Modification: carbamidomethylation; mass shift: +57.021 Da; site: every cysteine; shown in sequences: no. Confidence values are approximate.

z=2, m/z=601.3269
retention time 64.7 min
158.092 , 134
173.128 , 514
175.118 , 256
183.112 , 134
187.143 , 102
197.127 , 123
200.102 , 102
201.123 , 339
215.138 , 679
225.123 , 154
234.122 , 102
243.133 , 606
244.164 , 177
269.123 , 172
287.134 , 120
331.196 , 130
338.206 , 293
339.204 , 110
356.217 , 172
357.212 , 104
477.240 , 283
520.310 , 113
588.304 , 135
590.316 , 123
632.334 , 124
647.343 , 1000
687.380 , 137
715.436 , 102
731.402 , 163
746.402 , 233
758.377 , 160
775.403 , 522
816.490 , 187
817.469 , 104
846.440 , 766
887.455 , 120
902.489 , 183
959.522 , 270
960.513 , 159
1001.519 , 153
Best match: ELLAQGISSQR (fairly high)
Mods: none
Molecular formula: C50H88N16O18
Calculated mass: 1200.6463 Da
Mass error: -5.8 ppm
Bonds covered: 6 of 10
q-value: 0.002
Measured neutral mass: 1200.639 Da
Explained peaks: 158.092 is y(1)-NH3, 173.128 is internal IS-CO, 175.118 is y(1), 183.112 is internal IS-H2O, 200.102 is internal AQ, 201.123 is internal IS, 215.138 is a(2), 225.123 is b(2)-H2O, 243.133 is b(2), 338.206 is b(3)-H2O, 356.217 is b(3), 477.240 is y(4), 647.343 is y(6), 758.377 is y(7)-NH3, 775.403 is y(7), 846.440 is y(8), 959.522 is y(9)

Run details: Cleaved with trypsin. Peptides were fragmented with HCD and the spectra were recorded on Q Exactive.